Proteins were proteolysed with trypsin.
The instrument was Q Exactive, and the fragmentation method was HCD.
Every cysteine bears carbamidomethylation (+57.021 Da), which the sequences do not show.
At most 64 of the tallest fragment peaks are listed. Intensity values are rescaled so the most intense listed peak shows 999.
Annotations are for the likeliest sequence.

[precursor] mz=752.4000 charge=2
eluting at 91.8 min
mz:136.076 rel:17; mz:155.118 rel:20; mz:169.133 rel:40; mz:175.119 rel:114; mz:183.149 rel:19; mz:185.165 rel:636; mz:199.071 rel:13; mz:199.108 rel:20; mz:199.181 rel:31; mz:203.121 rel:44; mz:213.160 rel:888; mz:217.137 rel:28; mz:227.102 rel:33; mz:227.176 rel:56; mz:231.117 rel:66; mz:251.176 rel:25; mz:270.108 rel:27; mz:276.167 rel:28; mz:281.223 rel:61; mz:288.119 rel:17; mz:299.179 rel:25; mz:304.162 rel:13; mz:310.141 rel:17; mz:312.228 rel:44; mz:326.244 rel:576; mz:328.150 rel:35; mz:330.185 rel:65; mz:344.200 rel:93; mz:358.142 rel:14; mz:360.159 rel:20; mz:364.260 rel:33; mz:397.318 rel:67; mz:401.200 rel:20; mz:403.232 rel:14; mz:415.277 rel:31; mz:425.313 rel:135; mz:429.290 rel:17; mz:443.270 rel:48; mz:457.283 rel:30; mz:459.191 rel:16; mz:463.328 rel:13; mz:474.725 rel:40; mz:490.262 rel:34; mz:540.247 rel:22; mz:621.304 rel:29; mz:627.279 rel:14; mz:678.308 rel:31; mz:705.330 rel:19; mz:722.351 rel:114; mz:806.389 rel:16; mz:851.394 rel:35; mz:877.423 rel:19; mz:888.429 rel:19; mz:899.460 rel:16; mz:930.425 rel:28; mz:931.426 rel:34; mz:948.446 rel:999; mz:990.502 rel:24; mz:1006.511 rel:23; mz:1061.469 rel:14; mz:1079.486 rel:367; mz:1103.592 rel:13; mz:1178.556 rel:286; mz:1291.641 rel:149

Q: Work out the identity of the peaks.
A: y1 (175.119) | y2 (304.162) | y3 (403.232) | y4 (490.262) | y5 (621.304) | y6 (722.351) | y7 (851.394) | y8 (948.446) | y8 2+ (474.725) | y9 (1079.486) | y9 2+ (540.247) | y10 (1178.556) | y11 (1291.641) | b2 (213.160) | b3 (326.244) | b4 (425.313) | y6-NH3 (705.330) | y8-NH3 (931.426) | y9-H2O (1061.469) | a2 (185.165) | a4 (397.318) | int PE-CO (199.108) | int II-CO (199.181) | int VM-CO (203.121) | int PE (227.102) | int II (227.176) | int VM (231.117) | int PET-H2O (310.141) | int PET (328.150) | int IVM (344.200) | int MPE (358.142) | int IIVM (457.283) | int MPET (459.191)

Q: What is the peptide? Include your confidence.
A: {"VIIVMPETMSVER": "firm, 99%"}